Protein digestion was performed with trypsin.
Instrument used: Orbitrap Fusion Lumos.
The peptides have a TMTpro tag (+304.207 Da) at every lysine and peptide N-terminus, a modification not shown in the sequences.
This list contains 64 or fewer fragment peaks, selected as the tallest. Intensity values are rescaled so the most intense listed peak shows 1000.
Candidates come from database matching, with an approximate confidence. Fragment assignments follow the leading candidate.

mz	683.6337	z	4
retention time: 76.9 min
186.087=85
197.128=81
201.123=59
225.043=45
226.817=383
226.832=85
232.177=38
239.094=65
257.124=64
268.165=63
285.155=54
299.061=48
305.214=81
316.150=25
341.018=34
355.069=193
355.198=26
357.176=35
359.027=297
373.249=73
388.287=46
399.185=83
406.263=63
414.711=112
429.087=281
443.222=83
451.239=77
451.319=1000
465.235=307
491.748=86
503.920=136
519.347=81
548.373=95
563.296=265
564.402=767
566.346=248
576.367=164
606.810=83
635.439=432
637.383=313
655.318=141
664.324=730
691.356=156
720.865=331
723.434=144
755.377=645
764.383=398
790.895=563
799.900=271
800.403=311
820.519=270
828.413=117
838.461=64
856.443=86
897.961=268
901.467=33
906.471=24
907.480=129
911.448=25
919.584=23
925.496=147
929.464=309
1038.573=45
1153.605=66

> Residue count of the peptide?
Number of residues: 20.

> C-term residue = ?
K = lysine.

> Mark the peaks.
y1 +K 451.32 | y2 +L 564.40 | y3 +A 635.44 | y5 +GQ 820.52 | y6 +V 919.58 | b2 +EE 563.30 | b3 +Q 691.36 | b4 +H 828.41 | b4++ 414.71 | b5 +T 929.46 | b5++ 465.24 | b8++ +PVS 606.81 | b9++ +D 664.32 | b10++ +I 720.87 | b11++ +S 764.38 | b12++ +A 799.90 | b13++ +L 856.44 | b5-H2O 911.45 | b9-H2O++ 655.32 | b11-H2O++ 755.38 | b12-H2O++ 790.90 | b14-H2O++ 897.96 | a1 406.26 | a5 901.47 | internal GQ 186.09 | internal PV 197.13 | internal IS 201.12 | internal GQA 257.12 | internal VGQ 285.16 | internal SDI 316.15 | internal PVSD 399.19 | tag ion 305.21 | b12++ isotope 800.40

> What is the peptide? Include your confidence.
EEQHTPVSDISALTVGQALK (99%)

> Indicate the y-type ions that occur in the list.
y1, y2, y3, y5 and y6.